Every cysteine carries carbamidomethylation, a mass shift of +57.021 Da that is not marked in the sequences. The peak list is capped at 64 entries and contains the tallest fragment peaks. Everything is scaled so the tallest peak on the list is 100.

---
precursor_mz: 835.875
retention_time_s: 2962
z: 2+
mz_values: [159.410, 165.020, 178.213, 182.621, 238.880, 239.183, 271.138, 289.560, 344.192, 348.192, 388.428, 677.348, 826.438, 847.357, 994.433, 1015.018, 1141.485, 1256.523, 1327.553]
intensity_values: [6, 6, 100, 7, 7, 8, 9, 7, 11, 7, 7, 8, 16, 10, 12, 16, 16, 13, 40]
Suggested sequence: TK[+114.0429]ADFFEDENGQR 0.90
Modifications: a diglycine remnant of ubiquitin on K2
Elemental formula: C70H103N21O27
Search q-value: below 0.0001
Neutral mass: 1669.735 Da
Order not fixed by the main ion series: T1-K2, E7-R13
What each peak is:
mz,ion
344.192,b2
847.357,y7
994.433,y8
1141.485,y9
1256.523,y10
1327.553,y11

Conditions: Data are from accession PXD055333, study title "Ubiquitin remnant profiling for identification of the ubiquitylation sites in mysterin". Origin (species): Homo sapiens. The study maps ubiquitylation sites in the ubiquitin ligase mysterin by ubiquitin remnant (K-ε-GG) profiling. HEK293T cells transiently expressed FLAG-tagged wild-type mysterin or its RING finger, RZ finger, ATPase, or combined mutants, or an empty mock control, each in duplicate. Conditions of this sample: strain: HEK293T; material: cells; genotype: mysterin wild type overexpression; extract: K-ε-GG ubiquitin remnant peptide enrichment. Enzymatic digestion was performed using trypsin. The spectra come from Orbitrap Fusion Lumos, and fragmentation was by HCD.